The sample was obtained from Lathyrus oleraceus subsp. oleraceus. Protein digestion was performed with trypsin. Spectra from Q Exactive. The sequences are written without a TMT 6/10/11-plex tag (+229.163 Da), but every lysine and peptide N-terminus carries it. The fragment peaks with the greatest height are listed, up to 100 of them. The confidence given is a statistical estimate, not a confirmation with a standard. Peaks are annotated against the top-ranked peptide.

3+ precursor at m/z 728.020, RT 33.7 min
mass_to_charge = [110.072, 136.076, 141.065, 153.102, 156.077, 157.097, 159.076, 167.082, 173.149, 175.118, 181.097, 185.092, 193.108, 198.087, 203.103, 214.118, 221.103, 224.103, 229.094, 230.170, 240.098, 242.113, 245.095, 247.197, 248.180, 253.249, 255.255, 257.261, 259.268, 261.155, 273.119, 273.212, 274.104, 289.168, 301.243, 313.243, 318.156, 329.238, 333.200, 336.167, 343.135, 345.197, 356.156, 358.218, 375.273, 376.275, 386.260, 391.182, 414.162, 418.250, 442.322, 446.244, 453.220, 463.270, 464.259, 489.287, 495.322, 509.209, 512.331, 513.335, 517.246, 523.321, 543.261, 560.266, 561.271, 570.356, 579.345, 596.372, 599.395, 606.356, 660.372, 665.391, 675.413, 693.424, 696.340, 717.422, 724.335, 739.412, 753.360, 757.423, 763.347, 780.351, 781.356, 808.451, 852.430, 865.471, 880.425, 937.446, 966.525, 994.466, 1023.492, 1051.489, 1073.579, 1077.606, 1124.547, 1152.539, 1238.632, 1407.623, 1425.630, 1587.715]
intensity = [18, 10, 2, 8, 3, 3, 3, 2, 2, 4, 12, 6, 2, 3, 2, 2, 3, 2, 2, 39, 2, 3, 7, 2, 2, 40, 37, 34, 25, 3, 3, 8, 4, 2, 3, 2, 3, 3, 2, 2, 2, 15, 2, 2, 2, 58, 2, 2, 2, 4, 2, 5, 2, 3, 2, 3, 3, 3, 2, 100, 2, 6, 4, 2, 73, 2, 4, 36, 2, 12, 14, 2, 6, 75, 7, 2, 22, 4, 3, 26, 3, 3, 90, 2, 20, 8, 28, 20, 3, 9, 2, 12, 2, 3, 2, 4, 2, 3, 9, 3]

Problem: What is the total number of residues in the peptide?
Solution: 17 residues in total.

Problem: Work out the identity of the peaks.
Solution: 110.07 = immonium H, 136.08 = immonium Y, 141.07 = internal GT-H2O, 157.10 = internal GV, 159.08 = internal GT, 185.09 = internal TT-H2O, 203.10 = internal TT, 214.12 = internal GVG, 230.17 = whole tag, 245.10 = internal PM(ox), 273.12 = internal GGGT, 274.10 = internal TGD, 345.20 = b1, 376.28 = y1, 418.25 = a2, 446.24 = b2, 495.32 = y2-H2O, 513.34 = y2, 543.26 = b3-H2O, 561.27 = b3, 596.37 = y3-CH4SO, 660.37 = y3, 693.42 = y4-CH4SO, 696.34 = a4, 724.34 = b4, 739.41 = y4-H2O, 753.36 = a5, 757.42 = y4, 763.35 = b5-H2O, 781.36 = b5, 808.45 = y5-CH4SO, 852.43 = a6, 865.47 = y6-CH4SO, 880.43 = b6, 937.45 = b7, 966.53 = y7-CH4SO, 994.47 = b8, 1023.49 = a9, 1051.49 = b9, 1124.55 = a10, 1152.54 = b10, 1238.63 = y11-CH4SO, 1407.62 = b13-H2O, 1425.63 = b13

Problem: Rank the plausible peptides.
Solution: DTDYGVGGGTTGDPM(ox)HK [firm]

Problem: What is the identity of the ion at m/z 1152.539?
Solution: m/z 1152.539 represents b10, namely the first 10 residues (DTDYGVGGGT), charge 1+.

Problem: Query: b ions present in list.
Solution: b1, b2, b3, b4, b5, b6, b7, b8, b9, b10 and b13.